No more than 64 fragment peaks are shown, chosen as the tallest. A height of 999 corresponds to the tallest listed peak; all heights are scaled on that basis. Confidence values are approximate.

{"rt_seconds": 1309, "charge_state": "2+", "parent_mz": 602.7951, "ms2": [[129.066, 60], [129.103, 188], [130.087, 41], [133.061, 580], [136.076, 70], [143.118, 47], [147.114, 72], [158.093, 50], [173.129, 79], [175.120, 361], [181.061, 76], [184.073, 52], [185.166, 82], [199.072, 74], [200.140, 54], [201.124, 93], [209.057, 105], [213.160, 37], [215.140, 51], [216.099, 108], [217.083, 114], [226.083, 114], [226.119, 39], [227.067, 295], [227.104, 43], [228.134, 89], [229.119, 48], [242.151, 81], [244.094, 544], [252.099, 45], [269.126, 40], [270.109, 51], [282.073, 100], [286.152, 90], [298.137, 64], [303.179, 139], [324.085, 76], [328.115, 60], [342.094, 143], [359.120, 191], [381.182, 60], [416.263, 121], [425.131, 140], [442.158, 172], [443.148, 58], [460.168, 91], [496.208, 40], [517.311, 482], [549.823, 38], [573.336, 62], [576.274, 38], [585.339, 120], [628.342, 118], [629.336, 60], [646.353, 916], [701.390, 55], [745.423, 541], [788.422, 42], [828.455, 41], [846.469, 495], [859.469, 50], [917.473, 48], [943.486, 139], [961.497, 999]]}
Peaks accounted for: y8 (961.497), y5 (646.353), b2 (244.094), y6 (745.423), y7 (846.469), y4 (517.311), y1 (175.120), b2-NH3 (227.067), b3 (359.120), b4-H2O (442.158), b3-NH3 (342.094), y8-H2O (943.486), y2 (303.179), y3 (416.263), y5-H2O (628.342), b2-H2O (226.083), int. N[Deamidated]T (217.083), a2 (216.099), int. TV (201.124), b4 (460.168), y2-NH3 (286.152), int. LQ (242.151), int. TV-CO (173.129), int. N[Deamidated]T-H2O (199.072), int. TL (215.140), y1-NH3 (158.093), int. VE (229.119), y7-H2O (828.455)
Top candidate: DQN[Deamidated]TVETLQR
Match probability: 0.99
PTMs: deamidation on N3
Chemical formula: C48H81N15O21
Theoretical neutral mass: 1203.5731 Da
Intensity explained: 70%
Order taken from the database: D1-Q2

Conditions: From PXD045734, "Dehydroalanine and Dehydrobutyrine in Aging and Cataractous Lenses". Sample from Homo sapiens. The sample: material: lens fiber cells; extract: urea-insoluble fraction. Protease: trypsin. Setup: Q Exactive, HCD.